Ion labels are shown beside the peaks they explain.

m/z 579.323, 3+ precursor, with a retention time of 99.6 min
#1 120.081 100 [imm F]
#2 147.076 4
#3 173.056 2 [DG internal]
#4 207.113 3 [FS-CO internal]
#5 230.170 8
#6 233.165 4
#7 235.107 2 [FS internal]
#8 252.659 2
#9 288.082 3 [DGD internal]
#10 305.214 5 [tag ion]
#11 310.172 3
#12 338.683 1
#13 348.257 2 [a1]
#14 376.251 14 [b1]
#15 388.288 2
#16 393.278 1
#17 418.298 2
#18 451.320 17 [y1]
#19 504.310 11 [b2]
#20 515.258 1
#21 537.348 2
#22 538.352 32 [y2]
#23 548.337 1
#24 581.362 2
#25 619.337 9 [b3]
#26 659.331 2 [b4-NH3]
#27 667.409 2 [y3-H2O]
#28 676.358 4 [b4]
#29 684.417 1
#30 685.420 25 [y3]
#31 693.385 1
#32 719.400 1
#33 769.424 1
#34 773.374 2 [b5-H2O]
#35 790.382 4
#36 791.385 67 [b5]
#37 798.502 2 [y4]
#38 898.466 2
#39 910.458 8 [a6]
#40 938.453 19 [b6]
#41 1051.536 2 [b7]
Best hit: [+304.2071]-AQDGDFIFSK[+304.2071], 99%
Modifications: a TMTpro tag on the N-terminus and a TMTpro tag on K10 | Elemental formula: C67[13C]14H124N14[15N]4O23 | Theoretical neutral mass: 1734.9438 Da | Intensity explained: 88% | Cleavages seen: 9 of 9 | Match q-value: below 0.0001

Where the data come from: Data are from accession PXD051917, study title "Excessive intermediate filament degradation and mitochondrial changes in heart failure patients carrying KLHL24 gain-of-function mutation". Biological source: Homo sapiens. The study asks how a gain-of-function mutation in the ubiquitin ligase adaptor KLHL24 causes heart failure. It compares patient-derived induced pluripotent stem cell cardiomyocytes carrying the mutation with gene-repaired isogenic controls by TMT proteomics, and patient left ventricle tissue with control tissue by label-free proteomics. The protein sample was treated with trypsin for digestion. Precursors were fragmented using HCD; instrument: Orbitrap Exploris 480.